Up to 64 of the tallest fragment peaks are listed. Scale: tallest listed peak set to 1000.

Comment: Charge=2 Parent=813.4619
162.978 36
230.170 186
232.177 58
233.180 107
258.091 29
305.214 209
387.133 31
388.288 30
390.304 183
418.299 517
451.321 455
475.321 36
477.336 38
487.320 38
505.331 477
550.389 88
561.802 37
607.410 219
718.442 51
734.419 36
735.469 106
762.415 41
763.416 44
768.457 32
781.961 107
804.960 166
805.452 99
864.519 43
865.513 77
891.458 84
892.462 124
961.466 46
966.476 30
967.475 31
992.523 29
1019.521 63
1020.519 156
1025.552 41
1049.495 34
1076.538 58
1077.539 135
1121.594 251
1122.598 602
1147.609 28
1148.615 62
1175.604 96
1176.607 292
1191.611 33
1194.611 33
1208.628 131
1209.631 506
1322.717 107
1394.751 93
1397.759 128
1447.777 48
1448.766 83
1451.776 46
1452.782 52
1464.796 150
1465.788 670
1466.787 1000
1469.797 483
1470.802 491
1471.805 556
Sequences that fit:
  [+304.2071]-LSPC[+57.0215]EQGVK[+304.2071]	secure
PTMs: a TMTpro tag on the N-terminus, carbamidomethylation on C4 and a TMTpro tag on K9
Molecular formula: C58[13C]14H122N14[15N]4O21S
Calculated monoisotopic mass: 1624.9104 Da
Bonds covered: 7 of 8
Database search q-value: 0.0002
From protein: UPF0462 protein C4orf33 homolog (D3Ertd751e, Q8BGN2)
Order taken from the database: P3-C4
Assigned peaks:
305.21 whole tag
387.13 internal PC[+57.0215]E
390.30 a1
418.30 b1
451.32 y1
477.34 a2
487.32 b2-H2O
505.33 b2
550.39 y2
607.41 y3
718.44 y4-NH3
734.42 a4
735.47 y4
762.42 b4
864.52 y5
891.46 b5
1019.52 b6
1076.54 b7
1121.59 y7
1147.61 a8
1175.60 b8
1191.61 y8-NH3
1208.63 y8

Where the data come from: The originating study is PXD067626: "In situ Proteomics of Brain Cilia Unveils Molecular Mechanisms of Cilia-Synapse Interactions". The sample was taken from Mus musculus. Proteins were subjected to digestion with trypsin. Fragmented by HCD.